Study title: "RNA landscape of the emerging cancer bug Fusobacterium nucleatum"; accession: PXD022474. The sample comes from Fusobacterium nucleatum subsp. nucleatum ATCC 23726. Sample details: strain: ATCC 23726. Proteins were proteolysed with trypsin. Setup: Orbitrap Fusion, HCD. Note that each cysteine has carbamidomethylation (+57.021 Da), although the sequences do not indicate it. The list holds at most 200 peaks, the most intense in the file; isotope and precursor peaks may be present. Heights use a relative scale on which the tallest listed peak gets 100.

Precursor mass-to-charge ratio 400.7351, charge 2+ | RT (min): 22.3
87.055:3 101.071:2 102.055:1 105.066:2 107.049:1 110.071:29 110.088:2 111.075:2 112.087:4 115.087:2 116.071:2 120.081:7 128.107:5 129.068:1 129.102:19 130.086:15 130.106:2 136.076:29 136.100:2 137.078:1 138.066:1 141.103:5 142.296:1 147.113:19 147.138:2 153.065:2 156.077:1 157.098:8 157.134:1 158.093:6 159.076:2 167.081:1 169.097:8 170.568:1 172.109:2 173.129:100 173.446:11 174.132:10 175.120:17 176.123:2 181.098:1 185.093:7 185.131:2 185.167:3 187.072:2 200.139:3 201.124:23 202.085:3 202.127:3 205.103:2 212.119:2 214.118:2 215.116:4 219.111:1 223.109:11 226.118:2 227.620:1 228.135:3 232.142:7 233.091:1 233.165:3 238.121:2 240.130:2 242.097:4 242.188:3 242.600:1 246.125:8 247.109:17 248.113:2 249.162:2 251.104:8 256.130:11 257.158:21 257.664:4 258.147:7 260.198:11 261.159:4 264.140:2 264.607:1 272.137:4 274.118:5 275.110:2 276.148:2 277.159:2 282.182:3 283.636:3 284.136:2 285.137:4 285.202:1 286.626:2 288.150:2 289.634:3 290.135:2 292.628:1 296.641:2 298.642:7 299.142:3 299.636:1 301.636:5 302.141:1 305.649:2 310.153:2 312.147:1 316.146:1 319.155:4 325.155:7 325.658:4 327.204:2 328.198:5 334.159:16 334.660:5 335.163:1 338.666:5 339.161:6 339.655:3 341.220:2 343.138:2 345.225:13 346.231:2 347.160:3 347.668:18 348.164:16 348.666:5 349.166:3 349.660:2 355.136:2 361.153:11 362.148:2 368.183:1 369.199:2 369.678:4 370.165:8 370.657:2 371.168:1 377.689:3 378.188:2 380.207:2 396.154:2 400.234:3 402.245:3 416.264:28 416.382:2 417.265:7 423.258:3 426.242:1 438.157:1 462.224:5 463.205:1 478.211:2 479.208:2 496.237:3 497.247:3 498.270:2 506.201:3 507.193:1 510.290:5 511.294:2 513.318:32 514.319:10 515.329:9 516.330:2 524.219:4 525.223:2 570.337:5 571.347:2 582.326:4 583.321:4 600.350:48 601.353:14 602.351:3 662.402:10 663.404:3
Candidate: SISPALGR
ID confidence: 99%
Modified residues: none
Elemental formula: C34H61N11O11
Precursor error: +0.6 ppm
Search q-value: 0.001
Species: Fusobacterium nucleatum
Measured neutral mass: 799.456 Da
Residues whose order the peaks leave open: S1-I2
Assignments:
m/z 173.129: a2
m/z 600.350: y6
m/z 513.318: y5
m/z 416.264: y4
m/z 201.124: b2
m/z 257.158: y5^2+
m/z 175.120: y1
m/z 601.353: y6 13C
m/z 345.225: y3
m/z 256.130: int(SPA)
m/z 174.132: a2 13C
m/z 514.319: y5 13C
m/z 417.265: y4 13C
m/z 232.142: y2
m/z 158.093: y1-NH3
m/z 328.198: y3-NH3
m/z 583.321: y6-NH3
m/z 112.087: R-NH3 immonium
m/z 215.116: y2-NH3
m/z 282.182: int(PAL)
m/z 202.127: b2 13C
m/z 602.351: y6 13C2
m/z 176.123: y1 13C
m/z 238.121: int(SPA-H2O)
m/z 346.231: y3 13C